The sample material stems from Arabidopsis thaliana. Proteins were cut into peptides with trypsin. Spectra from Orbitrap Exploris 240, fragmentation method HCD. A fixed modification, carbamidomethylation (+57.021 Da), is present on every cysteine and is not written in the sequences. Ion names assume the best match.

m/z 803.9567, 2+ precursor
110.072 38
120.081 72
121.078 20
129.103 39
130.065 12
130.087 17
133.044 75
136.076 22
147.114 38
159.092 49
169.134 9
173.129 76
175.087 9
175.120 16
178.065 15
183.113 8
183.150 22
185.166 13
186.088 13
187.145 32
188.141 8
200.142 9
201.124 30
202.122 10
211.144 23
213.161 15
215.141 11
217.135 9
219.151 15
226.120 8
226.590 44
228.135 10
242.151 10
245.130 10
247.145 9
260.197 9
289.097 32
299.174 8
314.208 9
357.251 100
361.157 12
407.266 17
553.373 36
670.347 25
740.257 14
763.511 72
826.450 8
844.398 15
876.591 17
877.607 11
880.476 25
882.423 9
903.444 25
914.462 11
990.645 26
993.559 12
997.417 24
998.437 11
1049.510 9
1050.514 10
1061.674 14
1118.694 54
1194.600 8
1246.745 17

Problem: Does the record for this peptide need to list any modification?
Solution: No, nothing to report.

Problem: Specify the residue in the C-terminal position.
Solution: Lysine (K)

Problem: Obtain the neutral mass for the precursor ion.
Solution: A neutral mass of 1605.899 Da follows from (m/z − 1.00728) × 2.

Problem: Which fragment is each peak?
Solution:
* 129.10 = y1-H2O
* 130.09 = y1-NH3
* 133.04 = imm(C(cam))
* 147.11 = y1
* 173.13 = a2
* 183.11 = b2-H2O
* 201.12 = b2
* 260.20 = y2
* 299.17 = internal-ANL
* 357.25 = y3
* 361.16 = b3
* 407.27 = internal-PLPV
* 553.37 = y5
* 763.51 = y7
* 844.40 = b8
* 876.59 = y8
* 990.65 = y9
* 1061.67 = y10
* 1118.69 = y11
* 1246.75 = y12

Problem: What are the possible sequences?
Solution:
* SLCQGANLPLPVPLK | 0.99

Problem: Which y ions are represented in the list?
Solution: y1, y2, y3, y5, y7, y8, y9, y10, y11 and y12.

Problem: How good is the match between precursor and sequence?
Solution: Since the calculated m/z is 803.9529, the error works out to +4.7 ppm.

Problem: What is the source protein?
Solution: Uncharacterized protein At2g36145 (At2g36145, Q67XT7), residues 97 to 111; it is shared, with other genes numbering 1.